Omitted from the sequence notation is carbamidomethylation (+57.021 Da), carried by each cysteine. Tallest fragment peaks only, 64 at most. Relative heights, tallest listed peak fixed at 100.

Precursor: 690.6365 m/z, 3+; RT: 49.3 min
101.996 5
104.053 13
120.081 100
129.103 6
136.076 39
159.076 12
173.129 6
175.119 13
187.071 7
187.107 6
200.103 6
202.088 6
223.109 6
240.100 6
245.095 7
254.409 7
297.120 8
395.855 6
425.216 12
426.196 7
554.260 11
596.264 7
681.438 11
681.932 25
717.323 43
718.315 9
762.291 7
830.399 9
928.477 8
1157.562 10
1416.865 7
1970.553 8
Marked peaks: {"175.119": "y1 +R", "425.216": "y3 +YS", "554.260": "y4 +E", "717.323": "y5 +Y", "830.399": "y6 +L", "187.071": "b2 +DA", "762.291": "b7", "159.076": "a2", "200.103": "int QA", "104.053": "immonium M", "120.081": "immonium F", "136.076": "immonium Y"}
Peptide call: DADQANFMAEFLYEYSR (prob. 0.90)
Molecular formula: C92H128N22O31S | Error: +1.9 ppm | Matched intensity: 63% | Cleavages seen: 7 of 16 | Precursor neutral mass: 2068.888 Da

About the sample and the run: Enzyme: trypsin. Fragmentation was carried out by HCD, with Q Exactive as the instrument.